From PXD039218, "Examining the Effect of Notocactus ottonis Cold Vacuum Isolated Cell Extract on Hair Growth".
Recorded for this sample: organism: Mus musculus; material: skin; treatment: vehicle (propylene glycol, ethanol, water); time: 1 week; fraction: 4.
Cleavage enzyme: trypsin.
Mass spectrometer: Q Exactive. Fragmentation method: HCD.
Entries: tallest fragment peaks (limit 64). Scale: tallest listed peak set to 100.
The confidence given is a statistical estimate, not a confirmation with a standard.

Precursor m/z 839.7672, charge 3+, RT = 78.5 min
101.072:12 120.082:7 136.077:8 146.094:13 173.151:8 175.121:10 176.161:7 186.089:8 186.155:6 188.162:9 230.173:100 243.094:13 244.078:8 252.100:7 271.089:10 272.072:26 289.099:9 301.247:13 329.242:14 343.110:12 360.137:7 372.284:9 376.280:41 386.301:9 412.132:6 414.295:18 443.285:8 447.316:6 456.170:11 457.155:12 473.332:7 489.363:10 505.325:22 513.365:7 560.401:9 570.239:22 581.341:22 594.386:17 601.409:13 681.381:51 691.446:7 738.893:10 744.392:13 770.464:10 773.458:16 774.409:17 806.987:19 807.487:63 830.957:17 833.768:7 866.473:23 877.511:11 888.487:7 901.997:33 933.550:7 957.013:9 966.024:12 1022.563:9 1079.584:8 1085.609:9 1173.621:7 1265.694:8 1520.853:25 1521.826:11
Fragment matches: 230.173 -> tag ion, 681.381 -> y(10)++, 376.280 -> y(1)+, 901.997 -> y(15)++, 272.072 -> b(2)-NH3+, 866.473 -> y(14)++, 570.239 -> b(5)-NH3+, 581.341 -> y(8)++, 774.409 -> y(12)++, 830.957 -> y(13)++, 101.072 -> a(1)+, 457.155 -> b(4)-NH3+, 966.024 -> y(16)++, 343.110 -> b(3)-NH3+, 456.170 -> b(4)-H2O+, 877.511 -> y(6)+, 489.363 -> y(2)+, 738.893 -> y(11)++, 271.089 -> b(2)-H2O+, 560.401 -> y(3)+, 957.013 -> y(16)-H2O++, 289.099 -> b(2)+, 1022.563 -> y(17)++, 186.089 -> int. AN, 1079.584 -> y(18)++, 360.137 -> b(3)+, 691.446 -> y(4)+, 833.768 -> p-H2O+++
Candidate: QC[+57.0215]ANLQAAIADAEQRGEMALK[+229.1629]
Chance of being right: 90%
Share of listed intensity explained: 54%
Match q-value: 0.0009